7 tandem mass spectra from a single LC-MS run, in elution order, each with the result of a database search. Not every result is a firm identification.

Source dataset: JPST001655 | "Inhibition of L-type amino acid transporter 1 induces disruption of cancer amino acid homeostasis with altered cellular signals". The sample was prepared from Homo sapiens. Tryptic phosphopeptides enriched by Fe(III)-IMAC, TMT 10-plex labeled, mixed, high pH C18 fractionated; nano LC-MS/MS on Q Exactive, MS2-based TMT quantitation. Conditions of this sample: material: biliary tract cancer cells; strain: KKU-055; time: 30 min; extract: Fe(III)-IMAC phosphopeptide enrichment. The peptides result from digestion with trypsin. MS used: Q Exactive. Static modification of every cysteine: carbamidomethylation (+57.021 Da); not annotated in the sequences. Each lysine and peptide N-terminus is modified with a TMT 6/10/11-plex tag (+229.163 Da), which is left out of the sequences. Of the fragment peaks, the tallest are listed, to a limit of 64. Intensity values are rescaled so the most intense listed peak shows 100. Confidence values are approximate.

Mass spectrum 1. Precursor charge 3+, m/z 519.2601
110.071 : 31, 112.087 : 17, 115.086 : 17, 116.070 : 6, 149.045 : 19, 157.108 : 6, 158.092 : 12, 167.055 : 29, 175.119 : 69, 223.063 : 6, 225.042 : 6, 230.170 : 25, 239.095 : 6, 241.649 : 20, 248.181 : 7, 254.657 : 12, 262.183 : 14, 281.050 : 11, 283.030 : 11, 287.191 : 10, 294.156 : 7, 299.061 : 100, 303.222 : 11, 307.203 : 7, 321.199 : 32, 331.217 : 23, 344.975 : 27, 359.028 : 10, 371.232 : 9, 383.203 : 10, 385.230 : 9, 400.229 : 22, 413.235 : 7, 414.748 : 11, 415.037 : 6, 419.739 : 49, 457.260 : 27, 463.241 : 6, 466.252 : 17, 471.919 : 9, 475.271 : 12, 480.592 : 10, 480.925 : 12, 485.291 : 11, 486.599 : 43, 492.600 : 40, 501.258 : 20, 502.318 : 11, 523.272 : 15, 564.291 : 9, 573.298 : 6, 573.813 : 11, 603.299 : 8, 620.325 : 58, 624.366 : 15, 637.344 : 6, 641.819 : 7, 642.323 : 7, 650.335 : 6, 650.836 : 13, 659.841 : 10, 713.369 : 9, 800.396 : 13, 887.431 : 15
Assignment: TPGRQS(ph)PGPGHR (prob. 0.99)
Calculated monoisotopic mass: 1554.7619 Da
Share of listed intensity explained: 43%
Measured neutral mass: 1554.758 Da
Peak assignments:
y1 +R	175.119
y4 +PGH	466.252
y5 +G	523.272
y6 +P	620.325
b1 +T	331.217
b3 +PG	485.291
b4 2+ +R	321.199
b5 2+ +Q	385.230
y1-H2O	157.108
y1-NH3	158.092
y6-NH3	603.299
y11-H3PO4 2+	564.291
b4-NH3	624.366
b6-H3PO4 2+	419.739
b10-H3PO4 2+	573.813
a1	303.222
precursor-H3PO4 3+	486.599
Imm-H	110.071
Imm-R-NH3	112.087
intact tag	230.170

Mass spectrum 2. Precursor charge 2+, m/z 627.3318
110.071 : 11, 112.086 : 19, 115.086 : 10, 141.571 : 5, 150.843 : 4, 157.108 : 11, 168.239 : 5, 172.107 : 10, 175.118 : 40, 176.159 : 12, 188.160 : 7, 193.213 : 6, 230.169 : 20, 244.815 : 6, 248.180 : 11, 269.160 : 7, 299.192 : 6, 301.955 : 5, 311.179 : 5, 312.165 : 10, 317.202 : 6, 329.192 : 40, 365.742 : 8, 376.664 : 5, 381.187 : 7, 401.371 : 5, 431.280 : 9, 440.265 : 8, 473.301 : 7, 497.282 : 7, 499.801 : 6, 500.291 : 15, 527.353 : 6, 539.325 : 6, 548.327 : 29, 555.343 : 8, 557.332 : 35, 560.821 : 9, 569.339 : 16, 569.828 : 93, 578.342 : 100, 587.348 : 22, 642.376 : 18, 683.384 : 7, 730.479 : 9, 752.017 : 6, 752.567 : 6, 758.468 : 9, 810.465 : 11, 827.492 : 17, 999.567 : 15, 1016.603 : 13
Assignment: SRVSVS(ph)PGR (prob. 0.99)
Calculated monoisotopic mass: 1252.6492 Da
Share of listed intensity explained: 43%
Measured neutral mass: 1252.649 Da
Peak assignments:
y1 +R	175.118
y3 +PG	329.192
b1 +S	317.202
b2 +R	473.301
b5 +VSV	758.468
y1-H2O	157.108
y3-H2O	311.179
y3-NH3	312.165
y5-H3PO4	497.282
y7-H3PO4	683.384
b3-NH3	555.343
b4-NH3	642.376
b6-H3PO4	827.492
a5	730.479
precursor-H3PO4 2+	578.342
Imm-R-NH3	112.086
intact tag	230.169

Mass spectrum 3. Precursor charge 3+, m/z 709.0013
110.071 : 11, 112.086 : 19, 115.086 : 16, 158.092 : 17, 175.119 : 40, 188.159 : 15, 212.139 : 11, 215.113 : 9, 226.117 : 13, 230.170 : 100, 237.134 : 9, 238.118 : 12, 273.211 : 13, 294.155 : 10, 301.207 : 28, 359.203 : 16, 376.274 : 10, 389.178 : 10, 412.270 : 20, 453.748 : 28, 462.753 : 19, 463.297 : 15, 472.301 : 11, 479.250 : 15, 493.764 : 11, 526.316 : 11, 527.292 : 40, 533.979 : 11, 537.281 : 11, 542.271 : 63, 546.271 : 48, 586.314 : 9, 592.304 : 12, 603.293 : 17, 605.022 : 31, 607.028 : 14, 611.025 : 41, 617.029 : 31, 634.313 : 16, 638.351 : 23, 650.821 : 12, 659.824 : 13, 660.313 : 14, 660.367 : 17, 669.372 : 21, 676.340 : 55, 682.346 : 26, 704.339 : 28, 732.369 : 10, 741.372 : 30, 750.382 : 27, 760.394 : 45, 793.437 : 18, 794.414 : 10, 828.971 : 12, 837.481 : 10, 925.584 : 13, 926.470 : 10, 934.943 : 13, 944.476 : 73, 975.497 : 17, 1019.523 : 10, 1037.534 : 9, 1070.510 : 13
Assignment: GGSDGTPRGS(ph)PSPASVSSGR (prob. 0.90)
Calculated monoisotopic mass: 2123.9800 Da
Share of listed intensity explained: 45%
Measured neutral mass: 2123.982 Da
Peak assignments:
y1 +R	175.119
y6	592.304
y8 +PA	760.394
y10 +PS	944.476
b4	546.271
b5 +G	603.293
b6 +T	704.339
b8 2+ +PR	479.250
y1-NH3	158.092
y2-NH3	215.113
y4-NH3	389.178
y10-H2O	926.470
y12-H3PO4	1070.510
y16-H3PO4 2+	741.372
b10-H3PO4 2+	542.271
b12-H3PO4 2+	634.313
precursor-H3PO4 3+	676.340
Imm-R-NH3	112.086
intact tag	230.170

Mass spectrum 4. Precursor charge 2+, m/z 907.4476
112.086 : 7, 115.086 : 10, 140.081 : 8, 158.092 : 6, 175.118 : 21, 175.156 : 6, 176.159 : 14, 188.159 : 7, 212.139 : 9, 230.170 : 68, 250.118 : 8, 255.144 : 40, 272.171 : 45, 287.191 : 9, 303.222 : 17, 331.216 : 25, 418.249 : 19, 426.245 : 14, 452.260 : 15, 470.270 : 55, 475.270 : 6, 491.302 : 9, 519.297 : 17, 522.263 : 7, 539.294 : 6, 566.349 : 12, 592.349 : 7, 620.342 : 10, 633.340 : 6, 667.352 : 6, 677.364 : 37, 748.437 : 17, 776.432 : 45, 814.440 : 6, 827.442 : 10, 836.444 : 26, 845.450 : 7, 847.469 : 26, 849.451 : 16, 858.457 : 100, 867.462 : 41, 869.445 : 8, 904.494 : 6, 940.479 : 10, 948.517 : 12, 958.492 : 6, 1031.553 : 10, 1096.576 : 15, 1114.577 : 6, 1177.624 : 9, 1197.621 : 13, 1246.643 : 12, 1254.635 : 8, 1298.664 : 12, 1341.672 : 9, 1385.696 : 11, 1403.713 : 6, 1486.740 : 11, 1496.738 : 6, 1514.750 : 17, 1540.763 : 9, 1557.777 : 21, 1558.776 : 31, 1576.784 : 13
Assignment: TSTTGVATTQS(ph)PTPR (prob. 0.95)
Calculated monoisotopic mass: 1812.8822 Da
Share of listed intensity explained: 66%
Measured neutral mass: 1812.881 Da
Peak assignments:
y1 +R	175.118
y2 +P	272.171
y4 +PT	470.270
b1 +T	331.216
b2 +S	418.249
b3 +T	519.297
b4 +T	620.342
b5 +G	677.364
b6 +V	776.432
b7 +A	847.469
b8 +T	948.517
b10 +TQ	1177.624
y1-NH3	158.092
y2-NH3	255.144
y4-H2O	452.260
y5-H3PO4	539.294
y6-H3PO4	667.352
y8-H3PO4	869.445
y9-H3PO4	940.479
y11-H3PO4	1096.576
y12-H3PO4	1197.621
y13-H3PO4	1298.664
y14-H3PO4	1385.696
b9-H2O	1031.553
b11-H3PO4	1246.643
a1	303.222
a3	491.302
a4	592.349
a6	748.437
precursor-H3PO4 2+	858.457
Imm-R-NH3	112.086
intact tag	230.170

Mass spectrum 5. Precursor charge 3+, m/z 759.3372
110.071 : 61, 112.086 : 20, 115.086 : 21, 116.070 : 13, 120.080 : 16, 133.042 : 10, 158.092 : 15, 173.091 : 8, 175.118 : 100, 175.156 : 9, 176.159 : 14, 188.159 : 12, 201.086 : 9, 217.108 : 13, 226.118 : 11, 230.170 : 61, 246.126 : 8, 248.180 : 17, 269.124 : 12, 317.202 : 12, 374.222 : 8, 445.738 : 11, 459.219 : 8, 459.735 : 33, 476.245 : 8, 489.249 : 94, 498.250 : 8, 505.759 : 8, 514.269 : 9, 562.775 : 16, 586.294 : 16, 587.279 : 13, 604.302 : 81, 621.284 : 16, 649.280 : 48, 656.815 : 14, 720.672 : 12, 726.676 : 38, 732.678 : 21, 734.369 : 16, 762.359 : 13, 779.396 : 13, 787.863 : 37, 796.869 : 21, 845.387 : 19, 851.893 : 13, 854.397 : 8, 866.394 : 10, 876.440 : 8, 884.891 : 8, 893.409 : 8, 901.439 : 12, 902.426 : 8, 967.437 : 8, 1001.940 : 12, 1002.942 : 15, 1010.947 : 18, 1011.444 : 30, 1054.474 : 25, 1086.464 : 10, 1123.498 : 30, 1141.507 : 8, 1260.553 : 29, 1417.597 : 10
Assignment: SGDCIRHS(ph)STFDQTAER (prob. 0.99)
Calculated monoisotopic mass: 2274.9892 Da
Share of listed intensity explained: 71%
Measured neutral mass: 2274.990 Da
Peak assignments:
y1 +R	175.118
y4 +TAE	476.245
y5 +Q	604.302
y7 +FD	866.394
y8 +T	967.437
y9 +S	1054.474
b1 +S	317.202
b2 +G	374.222
b3 +D	489.249
b4 +C	649.280
b5 +I	762.359
b6 2+ +R	459.735
y1-NH3	158.092
y4-NH3	459.219
y5-H2O	586.294
y5-NH3	587.279
y10-H3PO4	1123.498
y11-H3PO4	1260.553
y14-H3PO4 2+	845.387
b6-NH3	901.439
b8-H3PO4 2+	562.775
b10-H3PO4 2+	656.815
b12-H3PO4 2+	787.863
b13-H3PO4 2+	851.893
a4	621.284
a5	734.369
precursor-H3PO4 3+	726.676
internal TA	173.091
internal AE	201.086
Imm-H	110.071
Imm-R-NH3	112.086
Imm-F	120.080
Imm-C(cam)	133.042
intact tag	230.170

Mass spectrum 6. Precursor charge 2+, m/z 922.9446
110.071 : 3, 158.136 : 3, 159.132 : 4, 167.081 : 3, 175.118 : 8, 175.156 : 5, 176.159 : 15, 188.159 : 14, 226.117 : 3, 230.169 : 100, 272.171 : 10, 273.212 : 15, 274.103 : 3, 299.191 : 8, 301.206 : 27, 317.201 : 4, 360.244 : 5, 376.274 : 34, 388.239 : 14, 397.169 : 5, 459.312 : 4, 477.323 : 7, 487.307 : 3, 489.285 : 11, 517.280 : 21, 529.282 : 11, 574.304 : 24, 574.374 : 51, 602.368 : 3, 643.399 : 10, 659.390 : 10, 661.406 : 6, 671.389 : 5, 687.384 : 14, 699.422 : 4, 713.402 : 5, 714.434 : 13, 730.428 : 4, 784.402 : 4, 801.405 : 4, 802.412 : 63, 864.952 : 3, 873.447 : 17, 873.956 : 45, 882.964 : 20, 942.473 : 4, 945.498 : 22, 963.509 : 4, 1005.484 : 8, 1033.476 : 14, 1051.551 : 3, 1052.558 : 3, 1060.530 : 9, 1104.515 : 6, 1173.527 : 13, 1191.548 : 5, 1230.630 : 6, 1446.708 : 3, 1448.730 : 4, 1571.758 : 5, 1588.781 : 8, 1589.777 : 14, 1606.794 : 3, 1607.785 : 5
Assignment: ASEGLDACAS(ph)PTK (prob. 0.99)
Calculated monoisotopic mass: 1843.8793 Da
Share of listed intensity explained: 73%
Measured neutral mass: 1843.875 Da
Peak assignments:
y1 +K	376.274
y2 +T	477.323
y3 +P	574.374
b1 +A	301.206
b2 +S	388.239
b3 +E	517.280
b4 +G	574.304
b5 +L	687.384
b6 +D	802.412
b7 +A	873.447
b8 +C	1033.476
b9 +A	1104.515
y2-H2O	459.312
y4-H3PO4	643.399
y5-H3PO4	714.434
y7-H3PO4	945.498
y8-H3PO4	1060.530
y10-H3PO4	1230.630
y12-H3PO4	1446.708
b6-H2O	784.402
b10-H3PO4	1173.527
a1	273.212
a2	360.244
a3	489.285
a5	659.390
a8	1005.484
precursor-H3PO4 2+	873.956
internal SEG	274.103
intact tag	230.169

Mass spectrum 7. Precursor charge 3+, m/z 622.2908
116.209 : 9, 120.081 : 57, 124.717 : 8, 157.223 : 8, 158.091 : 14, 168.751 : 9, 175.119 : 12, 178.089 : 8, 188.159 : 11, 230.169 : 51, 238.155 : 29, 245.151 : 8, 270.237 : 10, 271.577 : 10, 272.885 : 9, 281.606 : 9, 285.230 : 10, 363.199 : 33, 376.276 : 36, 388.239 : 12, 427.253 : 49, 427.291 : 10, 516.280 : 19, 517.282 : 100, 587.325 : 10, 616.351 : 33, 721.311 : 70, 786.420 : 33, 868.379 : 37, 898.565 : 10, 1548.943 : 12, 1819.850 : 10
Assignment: TADVT(ph)SLFGGEDTSR (prob. 0.60); else TADVTS(ph)LFGGEDTSR (prob. 0.40)
Same sequence; the site is what is uncertain.
Measured neutral mass: 1863.851 Da
Peak assignments for the leading candidate:
y1 +R	175.119
y3 +TS	363.199
y7	721.311
y8 +F	868.379
b3 +TAD	517.282
b4 +V	616.351
y1-NH3	158.091
b6-H3PO4	786.420
Imm-F	120.081
intact tag	230.169